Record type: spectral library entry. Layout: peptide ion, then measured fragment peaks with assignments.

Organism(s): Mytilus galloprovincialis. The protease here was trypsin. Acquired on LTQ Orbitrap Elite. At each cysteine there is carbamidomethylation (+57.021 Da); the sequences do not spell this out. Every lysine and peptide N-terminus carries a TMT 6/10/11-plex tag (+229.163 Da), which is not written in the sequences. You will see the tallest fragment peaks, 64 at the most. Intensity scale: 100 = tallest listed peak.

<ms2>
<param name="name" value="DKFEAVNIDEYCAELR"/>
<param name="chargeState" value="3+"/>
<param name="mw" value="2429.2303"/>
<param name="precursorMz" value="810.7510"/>
<mass>136.0760 149.7221 162.3702 175.1188 180.7659 197.5933 204.5773 230.1701 238.8966 240.5071 248.5879 253.2413 255.2612 259.2745 261.2684 261.8745 273.2132 288.2035 318.2544 324.9157 345.1974 371.7061 390.8770 409.5045 409.9076 418.9471 433.4148 487.6648 488.2812 588.4158 605.1080 646.6734 659.1884 791.1663 795.3463 822.4410 894.4833 895.4003 940.4175 978.5604 991.5435 1031.5095 1049.6066 1055.4459 1100.1039 1148.6644 1168.5254 1177.2452 1202.4476 1259.4319 1282.5693 1294.5457 1367.1832 1381.6389 1452.6667 1475.3389 1482.3970 1553.5178 1583.6877 1618.1406 1724.8224 1873.8652 1877.1788 1976.2458</mass>
<rel_int>13 7 9 41 7 8 7 30 9 8 7 78 100 75 100 7 12 37 7 8 21 9 8 8 9 8 8 8 14 10 11 9 10 9 10 10 15 10 69 26 13 11 31 92 11 20 39 11 12 11 57 15 11 15 61 16 14 14 14 13 14 14 16 15</rel_int>
<annotation>"imm Y" "" "" "y1" "" "" "" "tag ion" "" "" "" "" "" "" "" "" "" "y2" "" "" "b1" "" "" "" "" "" "" "" "y4" "" "" "" "" "" "" "" "" "" "y7" "b4" "" "" "b5" "y8" "" "b6" "y9" "" "" "" "y10" "" "" "y11" "y12" "" "" "" "" "" "" "" "" ""</annotation>
</ms2>
Confidence: very strong, 99%